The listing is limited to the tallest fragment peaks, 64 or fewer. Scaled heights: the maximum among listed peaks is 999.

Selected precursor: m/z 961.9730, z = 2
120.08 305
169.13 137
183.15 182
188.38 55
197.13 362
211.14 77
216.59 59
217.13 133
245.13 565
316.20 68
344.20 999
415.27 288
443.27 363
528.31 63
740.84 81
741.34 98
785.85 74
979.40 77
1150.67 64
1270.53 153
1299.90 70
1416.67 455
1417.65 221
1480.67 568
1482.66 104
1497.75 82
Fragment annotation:
| m/z | ion |
|---|---|
| 344.20 | b3+ |
| 1480.67 | y13+ |
| 245.13 | internal PF |
| 1416.67 | y13-CH4SO+ |
| 443.27 | b4+ |
| 197.13 | b2+ |
| 120.08 | F immonium |
| 415.27 | a4+ |
| 183.15 | internal PI-CO |
| 1270.53 | y11+ |
| 169.13 | a2+ |
| 217.13 | internal PF-CO |
| 741.34 | y13++ isotope |
| 740.84 | y13++ |
| 211.14 | internal PI |
| 316.20 | a3+ |
Call: VPFVPISGFEGDNM(+15.99)IER, probability 90%
Molecular formula: C86H131N21O27S
Error: +3.7 ppm
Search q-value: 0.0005
Source protein: Elongation factor 1-alpha (LOC112288692, A9SA16)
Observed mass: 1921.931 Da
Residues whose order the peaks leave open: V1-P2, P5-I6, S7-R17

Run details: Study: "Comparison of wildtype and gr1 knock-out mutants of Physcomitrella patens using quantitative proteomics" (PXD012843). The biological source of the sample is Physcomitrium patens. Sample conditions: material: protonema; treatment: high light; time: 1 h; mixed genotypes: wild type background (plastid roGFP2 sensor line) and gr1 knockout. Peptides were produced with trypsin as the protease. Measured on Q Exactive (HCD).